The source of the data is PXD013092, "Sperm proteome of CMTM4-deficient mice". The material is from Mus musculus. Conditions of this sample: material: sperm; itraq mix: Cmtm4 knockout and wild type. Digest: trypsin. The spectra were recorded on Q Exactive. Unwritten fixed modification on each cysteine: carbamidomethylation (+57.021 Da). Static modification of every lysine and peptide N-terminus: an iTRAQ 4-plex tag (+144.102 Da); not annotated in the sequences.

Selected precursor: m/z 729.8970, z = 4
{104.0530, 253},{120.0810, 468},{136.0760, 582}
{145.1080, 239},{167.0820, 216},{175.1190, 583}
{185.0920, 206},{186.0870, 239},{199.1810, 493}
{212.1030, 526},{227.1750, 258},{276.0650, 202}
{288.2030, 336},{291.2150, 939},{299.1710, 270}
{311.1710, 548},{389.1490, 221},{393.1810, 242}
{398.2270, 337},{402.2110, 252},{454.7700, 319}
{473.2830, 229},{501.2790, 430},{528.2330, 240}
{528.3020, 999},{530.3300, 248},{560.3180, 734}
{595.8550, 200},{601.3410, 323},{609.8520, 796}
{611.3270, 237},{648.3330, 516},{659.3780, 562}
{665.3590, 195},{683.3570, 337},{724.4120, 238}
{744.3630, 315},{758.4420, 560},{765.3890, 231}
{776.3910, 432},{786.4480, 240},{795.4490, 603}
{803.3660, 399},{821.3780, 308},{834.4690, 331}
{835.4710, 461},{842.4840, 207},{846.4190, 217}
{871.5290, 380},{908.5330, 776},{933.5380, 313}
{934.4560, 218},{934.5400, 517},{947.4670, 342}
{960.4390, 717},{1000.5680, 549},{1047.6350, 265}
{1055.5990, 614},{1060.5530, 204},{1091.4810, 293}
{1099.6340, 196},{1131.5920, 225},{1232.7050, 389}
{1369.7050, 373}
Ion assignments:
175.1190 y1
473.2830 y4
601.3410 y5
842.4840 y7
1369.7050 y12
611.3270 b4
724.4120 b5
795.4490 b6
398.2270 b6++
908.5330 b7
454.7700 b7++
560.3180 b9++
609.8520 b10++
299.1710 int(AIN)
311.1710 int(PNV)
528.2330 int(PSLDD)
104.0530 M immonium
145.1080 cleaved tag
Call: TEVHLAIPNVVMVPSLDDIQQAINR
Conf.: confident
Molecular formula: C125[13C]3H214N35[15N]O39S; Calculated monoisotopic mass: 2915.5661 Da; Mass error: -2.5 ppm; Explained intensity: 30%; Bond coverage: 11 of 24; Organism: Mus musculus; Order not shown by the fragments: T1-H4, P8-N9, V11-V13, P14-D18, I19-Q20, A22-N24